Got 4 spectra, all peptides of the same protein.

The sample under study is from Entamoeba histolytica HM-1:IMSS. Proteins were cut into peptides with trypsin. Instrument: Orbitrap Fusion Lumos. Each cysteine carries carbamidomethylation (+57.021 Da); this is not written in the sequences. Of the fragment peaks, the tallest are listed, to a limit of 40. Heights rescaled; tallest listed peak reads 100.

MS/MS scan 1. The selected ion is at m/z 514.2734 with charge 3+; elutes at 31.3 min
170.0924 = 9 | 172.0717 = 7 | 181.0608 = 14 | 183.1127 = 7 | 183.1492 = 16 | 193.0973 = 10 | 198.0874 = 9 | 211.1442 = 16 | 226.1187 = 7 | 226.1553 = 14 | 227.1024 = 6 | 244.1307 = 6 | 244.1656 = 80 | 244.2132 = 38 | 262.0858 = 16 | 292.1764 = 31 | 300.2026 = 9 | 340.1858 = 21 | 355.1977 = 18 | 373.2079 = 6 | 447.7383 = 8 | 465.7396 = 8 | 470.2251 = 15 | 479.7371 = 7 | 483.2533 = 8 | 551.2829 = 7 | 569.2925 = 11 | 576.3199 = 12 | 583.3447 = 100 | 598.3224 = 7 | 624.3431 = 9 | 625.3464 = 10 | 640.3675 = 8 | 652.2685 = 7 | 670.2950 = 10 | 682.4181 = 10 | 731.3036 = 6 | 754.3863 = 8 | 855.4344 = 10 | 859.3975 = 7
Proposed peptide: NM[+15.9949]KPEDKVPLEPK (0.99)
Interpreted peaks: 183.15 internal-PL-CO, 198.09 b2-CH4SO, 211.14 internal-PL, 226.16 y2-H2O, 227.10 internal-PE, 244.13 internal-DK, 244.17 y2, 262.09 b2, 292.18 y5^2+, 340.19 internal-PLE, 355.20 y3-H2O, 373.21 y3, 470.23 internal-KPED, 479.74 b8^2+, 569.29 internal-PEDKV, 576.32 y10^2+, 583.34 y5, 640.37 y11^2+, 682.42 y6, 731.30 b6, 859.40 b7

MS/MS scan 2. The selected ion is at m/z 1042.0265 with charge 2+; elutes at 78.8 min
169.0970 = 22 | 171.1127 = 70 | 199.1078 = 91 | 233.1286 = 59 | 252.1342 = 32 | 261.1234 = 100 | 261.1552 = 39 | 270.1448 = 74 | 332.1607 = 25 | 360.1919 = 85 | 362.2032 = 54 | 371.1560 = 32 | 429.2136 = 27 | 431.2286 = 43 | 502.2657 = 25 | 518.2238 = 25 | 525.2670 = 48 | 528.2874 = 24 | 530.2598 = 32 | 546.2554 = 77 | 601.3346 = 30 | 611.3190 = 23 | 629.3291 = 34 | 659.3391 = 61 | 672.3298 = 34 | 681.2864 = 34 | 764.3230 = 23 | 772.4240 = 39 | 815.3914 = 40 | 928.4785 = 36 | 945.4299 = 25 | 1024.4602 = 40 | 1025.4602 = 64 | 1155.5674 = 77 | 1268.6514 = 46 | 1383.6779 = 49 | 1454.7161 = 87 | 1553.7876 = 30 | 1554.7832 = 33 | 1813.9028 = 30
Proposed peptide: TPAPYVADLIPGSEFYTNK (0.99)
Interpreted peaks: 169.10 internal-PA, 171.11 a2, 199.11 b2, 233.13 internal-PY-CO, 252.13 b3-H2O, 261.12 internal-PY, 261.16 y2, 270.14 b3, 332.16 internal-APY, 360.19 internal-PYV, 362.20 y3, 371.16 internal-PGSE, 429.21 internal-PAPY, 431.23 internal-APYV, 502.27 a5, 518.22 internal-PGSEF, 525.27 y4, 530.26 b5, 546.26 internal-PYVAD, 601.33 a6, 611.32 b6-H2O, 629.33 b6, 659.34 internal-PYVADL, 672.33 y5, 681.29 internal-PGSEFY, 815.39 b8, 928.48 b9, 945.43 y8, 1025.46 y9-NH3, 1155.57 y10, 1268.65 y11, 1383.68 y12, 1454.72 y13, 1553.79 y14, 1554.78 y14 isotope, 1813.90 y16

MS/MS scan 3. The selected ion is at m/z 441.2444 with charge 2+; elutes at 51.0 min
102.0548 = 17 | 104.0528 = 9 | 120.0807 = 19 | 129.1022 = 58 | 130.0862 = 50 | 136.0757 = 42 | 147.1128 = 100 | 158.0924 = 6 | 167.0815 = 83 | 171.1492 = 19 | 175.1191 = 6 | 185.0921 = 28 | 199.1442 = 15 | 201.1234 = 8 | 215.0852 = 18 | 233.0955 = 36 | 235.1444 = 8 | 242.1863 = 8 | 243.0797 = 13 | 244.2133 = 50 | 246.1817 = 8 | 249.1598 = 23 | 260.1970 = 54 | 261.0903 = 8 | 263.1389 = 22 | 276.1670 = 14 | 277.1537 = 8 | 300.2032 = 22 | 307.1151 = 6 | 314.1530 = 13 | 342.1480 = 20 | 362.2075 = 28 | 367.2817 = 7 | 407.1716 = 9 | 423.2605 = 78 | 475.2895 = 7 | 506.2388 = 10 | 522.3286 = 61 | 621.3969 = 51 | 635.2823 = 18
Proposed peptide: EMVVYIK (0.99)
Interpreted peaks: 102.05 a1, 104.05 imm M, 129.10 y1-H2O, 130.09 y1-NH3, 136.08 imm Y, 147.11 y1, 171.15 internal-VV-CO, 199.14 internal-VV, 233.10 a2, 235.14 internal-VY-CO, 242.19 y2-H2O, 243.08 b2-H2O, 249.16 internal-YI-CO, 260.20 y2, 261.09 b2, 263.14 internal-VY, 277.15 internal-YI, 342.15 b3-H2O, 362.21 internal-VVY, 423.26 y3, 475.29 internal-VVYI, 522.33 y4, 621.40 y5

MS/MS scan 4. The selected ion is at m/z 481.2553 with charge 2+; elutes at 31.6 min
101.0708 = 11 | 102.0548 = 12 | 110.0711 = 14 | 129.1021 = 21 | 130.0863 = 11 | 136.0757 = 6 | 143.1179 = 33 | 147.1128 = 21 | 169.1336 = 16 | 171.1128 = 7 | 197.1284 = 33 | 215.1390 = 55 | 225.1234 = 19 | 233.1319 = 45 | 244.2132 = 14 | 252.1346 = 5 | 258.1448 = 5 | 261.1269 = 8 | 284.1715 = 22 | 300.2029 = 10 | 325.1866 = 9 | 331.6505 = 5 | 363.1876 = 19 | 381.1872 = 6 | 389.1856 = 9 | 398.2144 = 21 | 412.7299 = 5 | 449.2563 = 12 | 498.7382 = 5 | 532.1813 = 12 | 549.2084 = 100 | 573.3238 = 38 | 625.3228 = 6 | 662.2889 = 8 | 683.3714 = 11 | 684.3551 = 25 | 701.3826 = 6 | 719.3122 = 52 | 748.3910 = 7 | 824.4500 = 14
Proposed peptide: M[+15.9949]IQPISEK (0.99)
Interpreted peaks: 101.07 imm Q, 102.05 imm E, 129.10 y1-H2O, 130.09 y1-NH3, 147.11 y1, 197.13 b2-CH4SO, 233.13 a2, 258.14 y2-H2O, 261.13 b2, 325.19 b3-CH4SO, 363.19 y3, 389.19 b3, 449.26 parent-CH4SO^2+, 573.32 y5, 683.37 y6-H2O, 684.36 y6-NH3, 701.38 y6

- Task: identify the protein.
  Adenylyl cyclase-associated protein (EHI_136150, C4M295).

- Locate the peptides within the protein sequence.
  MIQPISEK (114-121), TPAPYVADLIPGSEFYTNK (159-177), EMVVYIK (202-208), NMKPEDKVPLEPK (281-293).

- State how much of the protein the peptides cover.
  Out of 478 residues, 47; that is 10%.